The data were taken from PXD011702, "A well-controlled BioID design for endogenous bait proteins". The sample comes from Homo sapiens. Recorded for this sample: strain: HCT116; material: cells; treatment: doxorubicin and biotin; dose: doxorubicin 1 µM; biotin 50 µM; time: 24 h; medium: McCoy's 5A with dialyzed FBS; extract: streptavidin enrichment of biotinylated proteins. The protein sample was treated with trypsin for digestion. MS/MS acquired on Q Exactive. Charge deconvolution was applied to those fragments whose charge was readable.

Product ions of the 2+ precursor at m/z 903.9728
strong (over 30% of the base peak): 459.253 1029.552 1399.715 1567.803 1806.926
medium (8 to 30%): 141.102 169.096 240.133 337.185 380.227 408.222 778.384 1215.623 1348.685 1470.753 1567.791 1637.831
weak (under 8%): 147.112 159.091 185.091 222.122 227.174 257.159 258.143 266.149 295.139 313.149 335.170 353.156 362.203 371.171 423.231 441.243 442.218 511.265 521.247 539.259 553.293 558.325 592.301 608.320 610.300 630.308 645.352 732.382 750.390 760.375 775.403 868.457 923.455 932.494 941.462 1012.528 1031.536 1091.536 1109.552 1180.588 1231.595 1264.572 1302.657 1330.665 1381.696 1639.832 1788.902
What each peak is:
y1+ +K 147.11
y3+ +SQ 362.20
y4+ +P 459.25
y5+ +V 558.33
y6+ +S 645.35
y7+ +S 732.38
y9+ +LS 932.49
y10+ +P 1029.55
y11+ +W 1215.62
y11++ 608.32
y12+ +S 1302.66
y13+ +P 1399.72
y14+ +A 1470.75
y15+ +P 1567.80
y17++ +PA 868.46
b2+ +AP 169.10
b3+ +A 240.13
b4+ +P 337.19
b5+ +A 408.22
b7+ +PS 592.30
b8+ +W 778.38
b14+ 1348.69
y2-H2O+ 257.16
y2-NH3+ 258.14
y4-H2O+ 441.24
y10-NH3+ 1012.53
y13-H2O+ 1381.70
y15-H2O++ 775.40
b3-H2O+ 222.12
b8-H2O+ 760.38
b13-H2O+ 1231.60
b14-H2O+ 1330.67
a2+ 141.10
a5+ 380.23
a8+ 750.39
parent+ 1806.93
internal PS 185.09
internal PAP 266.15
internal PSQ-H2O 295.14
internal PSQ 313.15
internal PSW 371.17
internal PAPSW 539.26
imm. W 159.09
ID: APAPAPSWPLSSSVPSQK
Match confidence: secure
PTMs: none | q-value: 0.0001 | Source protein: Cellular tumor antigen p53 (TP53, P04637) | Location: 84-101 | Protein's organism: Homo sapiens | Specificity: one end was not made by the enzyme | Order not shown by the fragments: L10-S11, S16-Q17